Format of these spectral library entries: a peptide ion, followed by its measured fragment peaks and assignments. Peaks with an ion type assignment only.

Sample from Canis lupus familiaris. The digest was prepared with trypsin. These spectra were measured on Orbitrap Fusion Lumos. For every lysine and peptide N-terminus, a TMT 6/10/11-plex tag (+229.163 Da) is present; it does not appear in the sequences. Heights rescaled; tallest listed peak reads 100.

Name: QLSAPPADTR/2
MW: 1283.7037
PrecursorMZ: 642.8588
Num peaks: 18
158.092 6 y1-17
175.118 16 y1
230.170 34 tag ion
276.166 100 y2
330.232 7 a1
358.229 19 b1
381.177 15 PPAD internal
443.317 10 a2
471.313 8 b2
558.345 20 b3
601.387 11 a4
629.382 30 b4
633.849 7 parent-18^2+
639.310 9 y6-17
656.339 9 y6
814.409 14 y8
927.493 8 y9
1009.552 16 b8
Chance of being right: 99%

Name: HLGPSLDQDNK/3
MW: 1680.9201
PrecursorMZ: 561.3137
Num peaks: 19
230.170 100 tag ion
244.092 10 DQ internal
269.172 10 b3^2+
352.208 70 b5-18^2+
361.213 9 b5^2+
367.229 55 b1
376.276 36 y1
475.269 15 b7^2+
480.313 28 b2
490.319 53 y2
537.336 82 b3
605.347 47 y3
693.422 8 a5
703.409 13 b5-18
716.378 25 y4-17
721.422 18 b5
733.408 13 y4
848.433 13 y5
949.532 12 b7
Chance of being right: 99%